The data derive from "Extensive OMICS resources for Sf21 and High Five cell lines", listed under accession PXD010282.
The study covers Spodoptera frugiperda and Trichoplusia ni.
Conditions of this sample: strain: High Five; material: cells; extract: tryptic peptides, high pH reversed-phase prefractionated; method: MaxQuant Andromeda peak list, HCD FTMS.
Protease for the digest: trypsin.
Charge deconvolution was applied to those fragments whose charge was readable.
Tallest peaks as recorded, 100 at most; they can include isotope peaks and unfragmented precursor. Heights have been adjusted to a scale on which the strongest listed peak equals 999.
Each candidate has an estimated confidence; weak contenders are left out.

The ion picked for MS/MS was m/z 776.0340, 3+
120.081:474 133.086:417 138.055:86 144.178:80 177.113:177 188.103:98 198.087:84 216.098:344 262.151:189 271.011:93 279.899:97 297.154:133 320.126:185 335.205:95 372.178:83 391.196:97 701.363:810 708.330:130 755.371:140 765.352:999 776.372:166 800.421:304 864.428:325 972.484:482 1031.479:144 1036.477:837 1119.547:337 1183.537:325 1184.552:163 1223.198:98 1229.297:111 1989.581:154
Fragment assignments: 262.15 is y2+, 391.20 is y3+, 708.33 is y6+, 765.35 is y7+, 864.43 is y8+, 1036.48 is y10+, 1183.54 is y11+, 216.10 is b2+, 800.42 is y8-CH4SO+, 1119.55 is y11-CH4SO+, 198.09 is b2-H2O+, 297.15 is b3-H2O+, 755.37 is b8-NH3+, 188.10 is a2+, 320.13 is int FGD, 372.18 is int IEE, 120.08 is Imm-F
Call: NTVTAGDIEELFGDVGGM[+15.9949]LESR
Certainty: highly likely, 90%
Mods: oxidation on M18
Elemental formula: C97H156N26O38S
Calculated mass: 2325.0795 Da
Precursor error: +0.3 ppm
Share of listed intensity explained: 62%
Backbone bonds with an ion: 8 of 21
Species: Trichoplusia ni